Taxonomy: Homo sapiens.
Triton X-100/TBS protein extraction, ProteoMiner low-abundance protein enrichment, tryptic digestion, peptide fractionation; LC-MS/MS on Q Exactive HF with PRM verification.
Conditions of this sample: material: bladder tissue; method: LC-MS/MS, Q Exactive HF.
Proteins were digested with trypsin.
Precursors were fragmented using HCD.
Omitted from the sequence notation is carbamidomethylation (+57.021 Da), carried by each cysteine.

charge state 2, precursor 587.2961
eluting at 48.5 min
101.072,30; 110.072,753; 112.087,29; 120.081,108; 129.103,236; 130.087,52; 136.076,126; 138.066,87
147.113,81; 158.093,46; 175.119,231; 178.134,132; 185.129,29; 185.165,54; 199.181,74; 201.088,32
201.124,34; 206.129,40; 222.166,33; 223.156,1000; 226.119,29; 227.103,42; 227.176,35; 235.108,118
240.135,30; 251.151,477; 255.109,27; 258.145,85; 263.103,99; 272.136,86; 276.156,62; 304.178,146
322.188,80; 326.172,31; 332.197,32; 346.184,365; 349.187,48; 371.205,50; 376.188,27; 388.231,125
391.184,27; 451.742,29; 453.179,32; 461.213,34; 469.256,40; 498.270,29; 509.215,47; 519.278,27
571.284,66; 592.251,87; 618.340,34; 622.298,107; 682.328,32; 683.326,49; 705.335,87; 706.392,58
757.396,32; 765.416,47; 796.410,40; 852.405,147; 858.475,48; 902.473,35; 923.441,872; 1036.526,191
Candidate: HIAFIMDGNR
Estimated confidence: firm
Modifications: none
Share of listed intensity explained: 65%
Cleavages seen: 8 of 9
Organism: Homo sapiens
Observed mass: 1172.578 Da
Stretches of unproven order: G8-N9
Assignments: y1 (175.119) | y3 (346.184) | y4 (461.213) | y5 (592.251) | y6 (705.335) | y7 (852.405) | y8 (923.441) | y9 (1036.526) | b2 (251.151) | b3 (322.188) | b4 (469.256) | y1-17 (158.093) | y2-17 (272.136) | b3-18 (304.178) | a2 (223.156) | IA internal (185.129) | IAF internal (332.197) | imm(H) (110.072) | imm(R-17) (112.087) | imm(F) (120.081)